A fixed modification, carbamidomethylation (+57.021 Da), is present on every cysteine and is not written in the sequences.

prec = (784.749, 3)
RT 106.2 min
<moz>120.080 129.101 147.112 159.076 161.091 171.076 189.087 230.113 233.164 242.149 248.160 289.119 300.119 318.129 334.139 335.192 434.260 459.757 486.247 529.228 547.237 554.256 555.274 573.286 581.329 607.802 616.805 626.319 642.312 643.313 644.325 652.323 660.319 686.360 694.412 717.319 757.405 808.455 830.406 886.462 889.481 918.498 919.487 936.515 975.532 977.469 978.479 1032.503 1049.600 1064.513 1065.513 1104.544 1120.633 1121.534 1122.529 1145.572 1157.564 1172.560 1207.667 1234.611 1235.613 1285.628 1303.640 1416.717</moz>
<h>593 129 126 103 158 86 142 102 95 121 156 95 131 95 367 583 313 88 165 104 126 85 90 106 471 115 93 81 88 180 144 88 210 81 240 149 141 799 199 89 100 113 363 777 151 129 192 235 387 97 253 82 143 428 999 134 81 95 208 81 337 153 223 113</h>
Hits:
1. TSETQIKEDLSALQNLFVSTK, near certain
Modifications: none
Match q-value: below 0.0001
Protein match: Uncharacterized protein (KIW84_074098, A0A9D4VSV0)
Location: 322-342
Precursor neutral mass: 2351.225 Da
Residues the ladder does not order: T1-S2, T4-Q5, K7-L10
Peak annotations: {"y1": 147.112, "y2": 248.160, "y3": 335.192, "y4": 434.260, "y5": 581.329, "y6": 694.412, "y7": 808.455, "y8": 936.515, "y9": 1049.600, "y10": 1120.633, "y11": 1207.667, "b2": 189.087, "b3": 318.129, "b5": 547.237, "b6": 660.319, "b10": 1145.572, "b10++": 573.286, "b11++": 616.805, "b12": 1303.640, "b12++": 652.323, "b13": 1416.717, "b16++": 886.462, "y1-H2O": 129.101, "y8-H2O": 918.498, "y8-NH3": 919.487, "y8-H2O++": 459.757, "b2-H2O": 171.076, "b3-H2O": 300.119, "b5-H2O": 529.228, "b6-H2O": 642.312, "b11-H2O++": 607.802, "b12-H2O": 1285.628, "b12-H2O++": 643.313, "a2": 161.091, "int SA": 159.076, "int TQ": 230.113, "int QI": 242.149, "immonium F": 120.080}

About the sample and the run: Biological source: Lathyrus oleraceus. Recorded for this sample: material: chloroplast membrane fraction; extract: sucrose gradient membrane fraction, in-gel tryptic digest. The protease here was trypsin. Instrument used: Orbitrap Eclipse.